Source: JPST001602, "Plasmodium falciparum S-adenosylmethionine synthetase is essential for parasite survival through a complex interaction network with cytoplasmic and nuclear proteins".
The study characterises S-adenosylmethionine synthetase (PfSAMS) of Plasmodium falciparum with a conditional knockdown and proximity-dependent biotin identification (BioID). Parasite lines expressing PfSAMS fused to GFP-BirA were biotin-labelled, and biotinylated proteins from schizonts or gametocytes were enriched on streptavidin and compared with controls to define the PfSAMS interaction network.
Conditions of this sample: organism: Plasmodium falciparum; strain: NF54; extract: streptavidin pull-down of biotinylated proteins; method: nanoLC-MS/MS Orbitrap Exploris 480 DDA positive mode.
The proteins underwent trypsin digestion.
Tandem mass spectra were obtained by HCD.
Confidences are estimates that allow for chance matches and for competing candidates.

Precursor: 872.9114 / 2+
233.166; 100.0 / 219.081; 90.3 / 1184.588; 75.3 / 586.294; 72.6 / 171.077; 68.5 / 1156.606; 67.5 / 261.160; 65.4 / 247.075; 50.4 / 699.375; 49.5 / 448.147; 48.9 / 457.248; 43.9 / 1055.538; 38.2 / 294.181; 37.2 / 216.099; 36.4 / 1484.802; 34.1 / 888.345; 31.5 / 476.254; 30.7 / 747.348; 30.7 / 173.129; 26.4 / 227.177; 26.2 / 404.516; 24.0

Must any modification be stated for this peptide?
No.

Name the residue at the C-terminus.
Lysine, K.

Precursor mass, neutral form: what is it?
1743.808 Da, obtained as 2 × (m/z − 1.00728).

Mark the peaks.
y2 (294.181); y3 (457.248); y4 (586.294); y5 (699.375); y8 (1055.538); y9 (1184.588); b2 (247.075); b4 (448.147); a2 (219.081); int II (227.177)

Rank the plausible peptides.
DMNSLENEIIEYFK
P(correct): 99%

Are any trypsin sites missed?
No site was missed.